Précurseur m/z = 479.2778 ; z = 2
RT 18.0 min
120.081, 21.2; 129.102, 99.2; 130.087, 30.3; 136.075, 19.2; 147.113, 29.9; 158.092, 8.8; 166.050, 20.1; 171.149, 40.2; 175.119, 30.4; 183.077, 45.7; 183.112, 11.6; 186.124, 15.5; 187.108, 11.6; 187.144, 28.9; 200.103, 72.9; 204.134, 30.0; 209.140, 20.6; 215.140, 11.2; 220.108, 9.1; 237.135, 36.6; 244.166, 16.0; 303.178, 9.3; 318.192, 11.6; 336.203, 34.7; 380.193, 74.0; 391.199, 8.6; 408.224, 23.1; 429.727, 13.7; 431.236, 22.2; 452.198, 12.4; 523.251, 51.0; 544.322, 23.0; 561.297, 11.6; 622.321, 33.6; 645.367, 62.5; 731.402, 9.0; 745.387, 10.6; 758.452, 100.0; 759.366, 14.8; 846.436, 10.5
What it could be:
#1 AQLTLQQR - 99%
Elemental formula: C40H72N14O13
Theoretical neutral mass: 956.5403 Da
Precursor error: +0.7 ppm
Intensity explained: 33%
Bond coverage: 6 of 7
Protein: NADH dehydrogenase [ubiquinone] 1 beta subcomplex subunit 7 (Ndufb7, Q9CR61)
Organism: Mus musculus
Neutral mass: 956.541 Da
Termini: one end was not made by the enzyme
Order not shown by the fragments: A1-Q2
Explained peaks: 158.092 is y1-NH3 | 175.119 is y1 | 183.077 is b2-NH3 | 200.103 is b2 | 303.178 is y2 | 431.236 is y3 | 544.322 is y4 | 645.367 is y5 | 758.452 is y6

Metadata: The origin of the sample is Mus musculus. Experimental condition: material: kidney mitochondrial membranes; genotype: Ndufs4 knockout (-/-); health: Leigh syndrome model; time: age 4-5 weeks. Peptides were produced with trypsin as the protease. Instrument = Q Exactive HF; fragmentation = HCD.